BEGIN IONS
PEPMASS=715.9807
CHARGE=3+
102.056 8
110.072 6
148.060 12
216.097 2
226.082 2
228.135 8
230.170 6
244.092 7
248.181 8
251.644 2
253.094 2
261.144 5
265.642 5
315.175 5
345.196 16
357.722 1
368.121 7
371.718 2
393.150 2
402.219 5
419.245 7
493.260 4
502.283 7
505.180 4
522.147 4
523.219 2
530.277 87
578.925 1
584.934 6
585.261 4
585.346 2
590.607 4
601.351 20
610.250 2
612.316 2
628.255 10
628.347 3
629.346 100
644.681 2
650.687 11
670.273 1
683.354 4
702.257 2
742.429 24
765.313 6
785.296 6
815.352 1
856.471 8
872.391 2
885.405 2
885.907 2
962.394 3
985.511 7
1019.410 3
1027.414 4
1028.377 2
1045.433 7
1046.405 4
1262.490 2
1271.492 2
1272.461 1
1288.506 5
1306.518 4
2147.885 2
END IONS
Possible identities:
1. [TMT6plex]-DGQVINETS[Phospho]QHHDDLE (90%)
2. [TMT6plex]-DGQVINET[Phospho]SQHHDDLE (10%)
Modifications: a TMT 6/10/11-plex tag on the N-terminus and phosphorylation on S9; Chemical formula: C82[13C]4H134N24[15N]O37P; Precursor mass error: -0.6 ppm; Intensity explained: 75%; Bond coverage: 11 of 15; Species: Homo sapiens; Precursor neutral mass: 2144.920 Da
Assigned peaks, taking the likeliest candidate: {"102.056": "immonium E", "110.072": "immonium H", "148.060": "y1", "216.097": "NE-CO internal", "226.082": "NE-H2O internal", "228.135": "QV internal", "230.170": "whole tag", "244.092": "NE internal", "253.094": "HD internal", "261.144": "y2", "345.196": "b1", "368.121": "HDD internal", "402.219": "b2", "502.283": "a3", "505.180": "HHDD internal", "530.277": "b3", "601.351": "a4", "610.250": "y5-H2O", "612.316": "b4-NH3", "628.255": "y5", "629.346": "b4", "742.429": "b5", "765.313": "y6", "856.471": "b6", "962.394": "y8-H3PO4", "985.511": "b7", "1272.461": "y10-H2O", "1306.518": "y11-H3PO4"}

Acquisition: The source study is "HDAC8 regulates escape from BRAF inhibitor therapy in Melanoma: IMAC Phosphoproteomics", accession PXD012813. Species: Homo sapiens. MS instrument: Q Exactive.